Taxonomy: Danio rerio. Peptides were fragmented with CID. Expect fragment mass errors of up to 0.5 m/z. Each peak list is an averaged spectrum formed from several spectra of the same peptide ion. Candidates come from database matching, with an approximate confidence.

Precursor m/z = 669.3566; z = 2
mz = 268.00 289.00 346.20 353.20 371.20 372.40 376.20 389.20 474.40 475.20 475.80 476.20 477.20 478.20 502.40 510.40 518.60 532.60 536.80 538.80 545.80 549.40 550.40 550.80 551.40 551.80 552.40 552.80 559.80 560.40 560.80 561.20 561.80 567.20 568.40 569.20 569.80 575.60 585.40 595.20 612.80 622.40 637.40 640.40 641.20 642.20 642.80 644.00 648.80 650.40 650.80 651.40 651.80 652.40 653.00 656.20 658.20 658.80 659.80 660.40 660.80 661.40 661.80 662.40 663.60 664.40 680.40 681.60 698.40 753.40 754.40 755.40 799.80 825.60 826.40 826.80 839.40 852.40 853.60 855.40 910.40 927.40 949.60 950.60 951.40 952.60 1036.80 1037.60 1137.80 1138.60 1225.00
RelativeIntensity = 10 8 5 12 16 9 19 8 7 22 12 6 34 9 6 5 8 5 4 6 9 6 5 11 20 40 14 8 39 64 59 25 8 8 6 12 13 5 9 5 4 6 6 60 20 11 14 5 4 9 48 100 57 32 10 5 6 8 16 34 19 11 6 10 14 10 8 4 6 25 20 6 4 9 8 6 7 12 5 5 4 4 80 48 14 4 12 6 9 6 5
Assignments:
y2: 289.00
y3: 376.20
y4: 477.20
y5: 640.40
y6: 753.40
y7: 852.40
y8: 949.60
y8++: 475.20
y9: 1036.80
y10: 1137.80
y11++: 612.80
b4: 389.20
b6: 585.40
b7: 698.40
y5-H2O: 622.40
b4-H2O: 371.20
b6-H2O: 567.20
b7-H2O: 680.40
precursor-H2O++: 660.40
y4 13C: 478.20
y7 13C: 853.60
y8 13C: 950.60
Call: LSTSPVIYTSNR
Chance of being right: 99%
Chemical formula: C58H96N16O20
Share of listed intensity explained: 31%
Residues whose order the peaks leave open: N11-R12